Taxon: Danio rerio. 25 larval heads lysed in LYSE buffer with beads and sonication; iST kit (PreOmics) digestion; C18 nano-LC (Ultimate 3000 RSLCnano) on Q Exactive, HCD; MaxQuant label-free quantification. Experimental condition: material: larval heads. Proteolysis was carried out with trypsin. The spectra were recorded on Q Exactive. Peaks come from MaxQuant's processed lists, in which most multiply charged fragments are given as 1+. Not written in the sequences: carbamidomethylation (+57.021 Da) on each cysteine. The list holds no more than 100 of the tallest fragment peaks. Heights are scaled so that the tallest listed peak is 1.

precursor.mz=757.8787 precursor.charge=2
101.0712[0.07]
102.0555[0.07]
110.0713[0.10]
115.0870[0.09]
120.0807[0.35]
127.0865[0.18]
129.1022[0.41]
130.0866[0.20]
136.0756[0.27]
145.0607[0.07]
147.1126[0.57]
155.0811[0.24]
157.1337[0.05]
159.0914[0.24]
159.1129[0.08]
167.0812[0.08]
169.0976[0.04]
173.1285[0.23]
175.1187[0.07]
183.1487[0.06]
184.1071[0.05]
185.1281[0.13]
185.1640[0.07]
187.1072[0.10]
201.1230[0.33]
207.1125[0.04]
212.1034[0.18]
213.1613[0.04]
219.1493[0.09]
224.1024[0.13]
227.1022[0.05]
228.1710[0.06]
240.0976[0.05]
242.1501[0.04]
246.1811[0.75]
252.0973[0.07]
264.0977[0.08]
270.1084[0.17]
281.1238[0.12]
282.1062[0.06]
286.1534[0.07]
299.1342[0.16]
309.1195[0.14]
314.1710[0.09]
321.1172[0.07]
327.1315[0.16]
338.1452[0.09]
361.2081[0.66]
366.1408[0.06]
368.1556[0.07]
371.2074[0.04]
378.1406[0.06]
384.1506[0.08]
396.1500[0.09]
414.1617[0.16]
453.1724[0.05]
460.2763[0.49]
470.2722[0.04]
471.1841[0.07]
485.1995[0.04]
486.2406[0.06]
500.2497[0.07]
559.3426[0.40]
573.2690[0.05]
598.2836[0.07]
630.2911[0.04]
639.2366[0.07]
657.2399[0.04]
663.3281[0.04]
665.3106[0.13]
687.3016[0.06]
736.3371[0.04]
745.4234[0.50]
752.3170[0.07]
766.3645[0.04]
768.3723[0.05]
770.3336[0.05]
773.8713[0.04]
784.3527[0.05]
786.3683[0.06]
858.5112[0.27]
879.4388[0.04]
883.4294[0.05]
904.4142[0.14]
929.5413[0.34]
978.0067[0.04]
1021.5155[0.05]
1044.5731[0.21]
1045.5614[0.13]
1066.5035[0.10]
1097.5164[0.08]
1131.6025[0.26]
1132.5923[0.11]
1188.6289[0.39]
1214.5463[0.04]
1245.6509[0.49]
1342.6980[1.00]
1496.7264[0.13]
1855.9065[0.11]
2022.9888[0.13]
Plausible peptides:
* DGPGGSDALWVVDVK (very strong, 99%)
Modifications: none
Precursor mass error: +1.0 ppm
Cleavages seen: 13 of 14
Precursor neutral mass: 1513.743 Da
Order not shown by the fragments: D1-G2
What each peak is: y13 1342.6980, y2 246.1811, y3 361.2081, y1 147.1126, y6 745.4234, y12 1245.6509, y4 460.2763, y1-H2O 129.1022, y5 559.3426, y11 1188.6289, y8 929.5413, y7 858.5112, y10 1131.6025, Imm-W 159.0914, int(GP) 155.0811, y9 1044.5731, y1-NH3 130.0866, int(GPG) 212.1034, int(GP-CO) 127.0865, b3 270.1084, int(PGGSD) 414.1617, b4 327.1315, a4 299.1342, b4-H2O 309.1195, int(AL) 185.1281, int(VVD) 314.1710, b5 384.1506, b6 471.1841, int(WVVD) 500.2497, b3-H2O 252.0973, int(WV) 286.1534, a2 145.0607, b8-H2O 639.2366, b9-H2O 752.3170, b5-H2O 366.1408, y2-H2O 228.1710, b6-H2O 453.1724, b9 770.3336, int(AL-CO) 157.1337, int(ALW) 371.2074, int(PGGSDA) 485.1995, int(ALWV) 470.2722, b8 657.2399